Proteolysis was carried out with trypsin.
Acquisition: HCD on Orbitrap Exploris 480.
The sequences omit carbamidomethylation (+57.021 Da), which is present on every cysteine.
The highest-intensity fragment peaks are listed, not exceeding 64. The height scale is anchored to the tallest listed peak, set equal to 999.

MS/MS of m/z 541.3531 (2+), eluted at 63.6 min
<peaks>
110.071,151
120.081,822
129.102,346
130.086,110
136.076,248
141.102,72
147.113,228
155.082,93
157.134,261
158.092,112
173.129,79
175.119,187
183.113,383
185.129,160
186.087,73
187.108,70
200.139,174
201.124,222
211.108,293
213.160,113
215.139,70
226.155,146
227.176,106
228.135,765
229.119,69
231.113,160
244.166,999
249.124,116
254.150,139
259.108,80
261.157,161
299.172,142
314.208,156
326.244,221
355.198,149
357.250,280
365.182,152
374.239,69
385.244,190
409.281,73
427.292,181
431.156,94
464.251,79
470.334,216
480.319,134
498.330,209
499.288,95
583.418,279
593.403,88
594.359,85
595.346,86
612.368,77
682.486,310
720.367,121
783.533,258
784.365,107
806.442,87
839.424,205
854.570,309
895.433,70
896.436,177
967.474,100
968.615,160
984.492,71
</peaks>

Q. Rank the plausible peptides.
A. LNATVILLPK
Match confidence: 0.99

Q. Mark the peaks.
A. 147.113 -> y1; 244.166 -> y2; 357.250 -> y3; 470.334 -> y4; 583.418 -> y5; 682.486 -> y6; 783.533 -> y7; 854.570 -> y8; 968.615 -> y9; 228.135 -> b2; 299.172 -> b3; 499.288 -> b5; 612.368 -> b6; 129.102 -> y1-H2O; 130.086 -> y1-NH3; 226.155 -> y2-H2O; 211.108 -> b2-NH3; 594.359 -> b6-H2O; 595.346 -> b6-NH3; 200.139 -> a2; 158.092 -> internal NA-CO; 173.129 -> internal TV-CO; 183.113 -> internal TV-H2O; 186.087 -> internal NA; 201.124 -> internal TV; 213.160 -> internal VI; 227.176 -> internal IL; 314.208 -> internal TVI; 326.244 -> internal VIL; 385.244 -> internal ATVI; 427.292 -> internal TVIL

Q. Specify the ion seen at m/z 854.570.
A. The ion at m/z 854.570 is y8, corresponding to the last 8 residues (ATVILLPK), charge 1+.

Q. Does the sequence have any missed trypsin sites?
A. Zero missed sites.

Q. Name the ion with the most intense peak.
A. m/z 244.166 is y2: the last 2 residues (PK), charge 1+.